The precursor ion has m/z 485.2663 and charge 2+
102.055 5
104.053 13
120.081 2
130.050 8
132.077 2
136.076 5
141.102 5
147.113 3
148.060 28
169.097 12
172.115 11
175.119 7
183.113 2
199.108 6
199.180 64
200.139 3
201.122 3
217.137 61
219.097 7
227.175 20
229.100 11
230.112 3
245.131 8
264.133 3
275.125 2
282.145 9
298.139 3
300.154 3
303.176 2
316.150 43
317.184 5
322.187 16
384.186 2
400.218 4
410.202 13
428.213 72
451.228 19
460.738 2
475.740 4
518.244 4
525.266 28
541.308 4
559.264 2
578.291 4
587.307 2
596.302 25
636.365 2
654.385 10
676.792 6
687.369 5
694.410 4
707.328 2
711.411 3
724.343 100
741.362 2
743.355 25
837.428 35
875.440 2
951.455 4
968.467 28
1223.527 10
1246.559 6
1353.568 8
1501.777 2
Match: IIPTTQPAE
Probability: 95%
Chemical formula: C43H72N10O15
Monoisotopic mass: 968.5179 Da
Share of listed intensity explained: 43%
Cleavages seen: 4 of 8
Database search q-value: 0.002
Taxon: Homo sapiens
Precursor neutral mass: 968.518 Da
Peak labels: {"Imm-E": 102.055, "y1-H2O": 130.050, "y1": 148.060, "a2": 199.180, "y2": 219.097, "b2": 227.175, "internal PTT-H2O": 282.145, "y3-H2O": 298.139, "internal PTT": 300.154, "y3": 316.150, "internal PTTQ": 428.213, "internal PTTQP": 525.266, "internal PTTQPA": 596.302, "b6-H2O": 636.365, "b6": 654.385, "y7": 743.355}

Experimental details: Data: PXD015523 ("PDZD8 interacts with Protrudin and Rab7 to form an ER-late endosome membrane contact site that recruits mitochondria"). The sample under study is from Homo sapiens. Sample details: strain: HCT116; material: cells; treatment: DSP crosslinking; extract: immunoprecipitation, on-bead tryptic digest. Digest: trypsin. The instrument used was Q Exactive Plus. Processing: isotope clusters collapsed and converted to charge 1; other peaks left as measured.